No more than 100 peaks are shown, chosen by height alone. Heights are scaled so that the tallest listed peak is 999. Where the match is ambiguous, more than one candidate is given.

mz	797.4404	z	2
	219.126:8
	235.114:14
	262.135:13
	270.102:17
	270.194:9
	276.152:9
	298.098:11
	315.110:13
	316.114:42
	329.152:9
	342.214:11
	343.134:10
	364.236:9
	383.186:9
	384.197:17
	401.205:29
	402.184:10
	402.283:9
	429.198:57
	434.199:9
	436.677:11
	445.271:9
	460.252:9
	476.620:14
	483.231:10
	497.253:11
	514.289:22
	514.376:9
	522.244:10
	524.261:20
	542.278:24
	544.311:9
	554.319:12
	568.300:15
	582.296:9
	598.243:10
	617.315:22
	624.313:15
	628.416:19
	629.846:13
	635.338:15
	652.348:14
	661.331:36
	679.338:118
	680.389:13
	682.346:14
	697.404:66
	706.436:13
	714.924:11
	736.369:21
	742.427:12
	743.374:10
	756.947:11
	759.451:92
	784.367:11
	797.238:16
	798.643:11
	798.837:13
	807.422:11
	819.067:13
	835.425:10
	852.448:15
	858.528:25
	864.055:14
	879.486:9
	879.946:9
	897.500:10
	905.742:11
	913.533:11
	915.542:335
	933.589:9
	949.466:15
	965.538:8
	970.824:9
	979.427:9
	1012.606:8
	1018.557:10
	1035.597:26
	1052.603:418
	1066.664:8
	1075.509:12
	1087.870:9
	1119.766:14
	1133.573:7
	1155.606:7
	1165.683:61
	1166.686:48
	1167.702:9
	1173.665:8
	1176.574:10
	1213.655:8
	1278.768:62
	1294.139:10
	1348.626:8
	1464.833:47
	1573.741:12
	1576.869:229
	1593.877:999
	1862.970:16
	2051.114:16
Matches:
  EADIIHGVMNLLIR | 99%
Theoretical neutral mass: 1592.8708 Da
Mass error: -2.9 ppm
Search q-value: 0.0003
Protein match: Tektin-1 (Tekt1, Q9DAJ2)
Species: Mus musculus
Measured neutral mass: 1592.866 Da
Assignments:
- 270.194: y2-H2O
- 298.098: b3-H2O
- 316.114: b3
- 364.236: internal-IIH
- 401.205: a4
- 429.198: b4
- 514.289: a5
- 514.376: y4
- 524.261: b5-H2O
- 542.278: b5
- 628.416: y5
- 661.331: b6-H2O
- 679.338: b6
- 697.404: y12++
- 736.369: b7
- 742.427: y6-NH3
- 759.451: y6
- 835.425: b8
- 858.528: y7
- 915.542: y8
- 1052.603: y9
- 1165.683: y10
- 1166.686: y10 isotope
- 1176.574: b11-NH3
- 1278.768: y11
- 1464.833: y13
- 1593.877: parent

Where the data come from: Taxonomy: Mus musculus. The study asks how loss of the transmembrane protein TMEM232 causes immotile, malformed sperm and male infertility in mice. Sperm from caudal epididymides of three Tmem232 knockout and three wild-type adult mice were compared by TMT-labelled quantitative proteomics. Conditions of this sample: material: sperm from caudal epididymis; time: 8 weeks old; multiplexed genotypes: Tmem232 knockout and wild type. The sample was digested using trypsin. The instrument was timsTOF Pro. Peaks come from MaxQuant's processed lists, in which most multiply charged fragments are given as 1+.